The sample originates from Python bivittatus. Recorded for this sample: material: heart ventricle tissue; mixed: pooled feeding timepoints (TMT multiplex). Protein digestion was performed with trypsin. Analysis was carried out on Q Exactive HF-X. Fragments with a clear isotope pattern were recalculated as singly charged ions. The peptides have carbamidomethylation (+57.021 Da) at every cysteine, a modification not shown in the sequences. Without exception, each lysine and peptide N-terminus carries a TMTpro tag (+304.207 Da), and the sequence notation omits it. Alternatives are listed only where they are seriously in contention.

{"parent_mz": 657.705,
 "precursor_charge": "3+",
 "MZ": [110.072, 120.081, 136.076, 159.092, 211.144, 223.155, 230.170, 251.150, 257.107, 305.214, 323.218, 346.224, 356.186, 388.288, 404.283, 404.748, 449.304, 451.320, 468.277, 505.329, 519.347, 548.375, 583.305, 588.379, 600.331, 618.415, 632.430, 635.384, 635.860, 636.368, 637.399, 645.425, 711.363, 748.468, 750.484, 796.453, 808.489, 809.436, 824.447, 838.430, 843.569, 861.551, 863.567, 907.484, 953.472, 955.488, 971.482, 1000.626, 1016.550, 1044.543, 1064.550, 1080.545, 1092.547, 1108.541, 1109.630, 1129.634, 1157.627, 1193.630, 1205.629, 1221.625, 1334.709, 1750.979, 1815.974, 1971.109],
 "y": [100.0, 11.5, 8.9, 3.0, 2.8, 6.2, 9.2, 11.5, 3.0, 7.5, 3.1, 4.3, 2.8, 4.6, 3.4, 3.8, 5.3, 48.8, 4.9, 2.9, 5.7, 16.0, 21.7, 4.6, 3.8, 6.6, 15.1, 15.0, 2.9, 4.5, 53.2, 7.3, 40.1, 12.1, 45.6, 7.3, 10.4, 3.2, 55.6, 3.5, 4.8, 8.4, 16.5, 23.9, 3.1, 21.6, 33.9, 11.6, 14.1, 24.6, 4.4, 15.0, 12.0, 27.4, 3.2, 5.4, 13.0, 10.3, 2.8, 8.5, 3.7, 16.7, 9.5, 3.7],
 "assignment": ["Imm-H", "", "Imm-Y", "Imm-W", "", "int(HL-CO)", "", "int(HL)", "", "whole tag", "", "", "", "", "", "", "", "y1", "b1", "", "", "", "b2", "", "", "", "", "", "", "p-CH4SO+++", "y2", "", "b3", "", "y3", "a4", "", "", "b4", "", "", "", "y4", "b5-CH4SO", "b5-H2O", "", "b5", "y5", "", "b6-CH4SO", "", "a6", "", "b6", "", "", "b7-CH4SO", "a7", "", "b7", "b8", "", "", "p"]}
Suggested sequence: YDQLM[Oxidation]HLLWK
Estimated confidence: 99%
Alternative assignments: none close
Backbone bonds with an ion: 9 of 9; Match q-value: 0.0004